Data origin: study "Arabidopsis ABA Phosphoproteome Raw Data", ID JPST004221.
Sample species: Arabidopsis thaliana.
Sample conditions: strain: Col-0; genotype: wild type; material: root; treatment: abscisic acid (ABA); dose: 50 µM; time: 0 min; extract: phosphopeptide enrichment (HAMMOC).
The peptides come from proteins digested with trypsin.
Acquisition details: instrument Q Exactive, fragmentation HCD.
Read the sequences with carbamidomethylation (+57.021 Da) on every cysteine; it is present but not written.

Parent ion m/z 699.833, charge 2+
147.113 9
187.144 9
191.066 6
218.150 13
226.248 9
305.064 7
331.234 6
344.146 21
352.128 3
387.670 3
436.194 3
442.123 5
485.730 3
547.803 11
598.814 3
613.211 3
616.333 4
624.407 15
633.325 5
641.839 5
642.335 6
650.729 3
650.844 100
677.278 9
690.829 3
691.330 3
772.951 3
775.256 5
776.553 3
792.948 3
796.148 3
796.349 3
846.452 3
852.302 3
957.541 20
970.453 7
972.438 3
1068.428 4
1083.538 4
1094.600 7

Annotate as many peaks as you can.
147.113	y1 +K
218.150	y2 +A
331.234	y3 +I
624.407	y6 +PPV
957.541	y9 +GFE
1094.600	y10 +H
547.803	y10²⁺
616.333	y11²⁺ +H
305.064	b2 +S(+79.97)H
442.123	b3 +H
775.256	b6 +GFE
1068.428	b9 +PPV
344.146	b3-H3PO4
677.278	b6-H3PO4
387.670	b7-H3PO4²⁺
436.194	b8-H3PO4²⁺
970.453	b9-H3PO4
485.730	b9-H3PO4²⁺
1083.538	b10-H3PO4
650.844	parent-H3PO4²⁺
690.829	parent-H2O²⁺
691.330	parent-H2O²⁺ 13C

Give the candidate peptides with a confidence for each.
1. S(+79.97)HHGFEPPVIAK (confident)

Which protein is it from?
LRR receptor-like serine/threonine-protein kinase IOS1 (IOS1, Q9C8I6), residues 561 to 572; it is shared, with other genes numbering 4.

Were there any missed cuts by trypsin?
Zero missed sites.